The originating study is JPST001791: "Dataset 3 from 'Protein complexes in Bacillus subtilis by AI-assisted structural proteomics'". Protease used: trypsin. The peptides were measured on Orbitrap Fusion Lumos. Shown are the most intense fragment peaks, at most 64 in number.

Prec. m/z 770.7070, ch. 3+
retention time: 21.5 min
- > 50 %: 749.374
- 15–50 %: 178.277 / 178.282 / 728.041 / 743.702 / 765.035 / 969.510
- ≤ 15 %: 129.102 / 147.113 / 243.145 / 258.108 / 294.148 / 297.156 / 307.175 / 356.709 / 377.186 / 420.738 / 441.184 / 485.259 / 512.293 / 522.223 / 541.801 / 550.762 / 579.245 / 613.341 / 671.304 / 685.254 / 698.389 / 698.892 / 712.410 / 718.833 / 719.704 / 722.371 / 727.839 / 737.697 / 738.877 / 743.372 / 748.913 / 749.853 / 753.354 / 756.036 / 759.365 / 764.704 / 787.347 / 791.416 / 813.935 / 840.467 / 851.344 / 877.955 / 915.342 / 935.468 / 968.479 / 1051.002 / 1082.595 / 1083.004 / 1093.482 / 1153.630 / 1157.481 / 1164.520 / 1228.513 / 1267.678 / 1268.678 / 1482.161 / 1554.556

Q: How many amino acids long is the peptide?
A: Residue count: 20.

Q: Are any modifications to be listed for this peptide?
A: Reportable modification: yes; oxidation on M18 and oxidation on M19.

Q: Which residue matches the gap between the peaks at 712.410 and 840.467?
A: The gap equals 128.057 and corresponds to glutamine (Q), which has a residue mass of 128.059.

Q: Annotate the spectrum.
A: 147.11 = y1 +K, 294.15 = y2 +M(ox), 441.18 = y3 +M(ox), 685.25 = y5 +ED, 915.34 = y7 +TE, 522.22 = y8++ +K, 1157.48 = y9 +N, 579.25 = y9++, 1228.51 = y10 +A, 671.30 = y11++ +L, 512.29 = b5, 613.34 = b6 +T, 307.18 = b6++, 712.41 = b7 +V, 356.71 = b7++, 840.47 = b8 +Q, 420.74 = b8++, 969.51 = b9 +E, 485.26 = b9++, 1082.60 = b10 +L, 541.80 = b10++, 1153.63 = b11 +A, 1267.68 = b12 +N, 698.39 = b13++ +K, 748.91 = b14++ +T, 877.96 = b16++ +EE, 935.47 = b17++ +D, 129.10 = y1-H2O, 377.19 = y3-CH4SO, 851.34 = y7-CH4SO, 1093.48 = y9-CH4SO, 1164.52 = y10-CH4SO, 749.37 = prec-CH4SO+++, 764.70 = prec-H2O+++, 765.04 = prec-NH3+++, 243.15 = internal NK, 258.11 = internal QE, 698.89 = b13++ 13C, 1268.68 = b12 13C

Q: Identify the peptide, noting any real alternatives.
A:
1) RAGINTVQELANKTEEDM(ox)M(ox)K (99%)